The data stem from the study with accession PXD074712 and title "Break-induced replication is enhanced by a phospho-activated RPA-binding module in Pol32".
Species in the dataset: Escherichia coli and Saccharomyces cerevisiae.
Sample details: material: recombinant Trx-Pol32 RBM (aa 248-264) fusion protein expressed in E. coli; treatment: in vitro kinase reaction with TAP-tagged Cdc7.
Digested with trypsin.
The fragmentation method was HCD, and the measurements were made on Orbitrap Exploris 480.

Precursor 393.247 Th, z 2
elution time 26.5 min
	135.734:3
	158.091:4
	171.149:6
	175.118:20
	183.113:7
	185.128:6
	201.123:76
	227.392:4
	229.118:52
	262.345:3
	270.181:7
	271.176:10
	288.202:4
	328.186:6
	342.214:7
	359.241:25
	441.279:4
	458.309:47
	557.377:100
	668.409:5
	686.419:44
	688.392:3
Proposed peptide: LDVGLIR
Est. probability: 90%
Modified residues: none
Calculated mass: 784.4807 Da
Cleavages seen: 4 of 6
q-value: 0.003
Measured neutral mass: 784.479 Da
Residues the ladder does not order: L1-D2, G4-L5
Matched peaks:
  557.377 y5
  201.123 a2
  229.118 b2
  458.309 y4
  175.118 y1
  271.176 y2-NH3
  270.181 internal VGL
  328.186 b3
  158.091 y1-NH3
  441.279 y4-NH3
  288.202 y2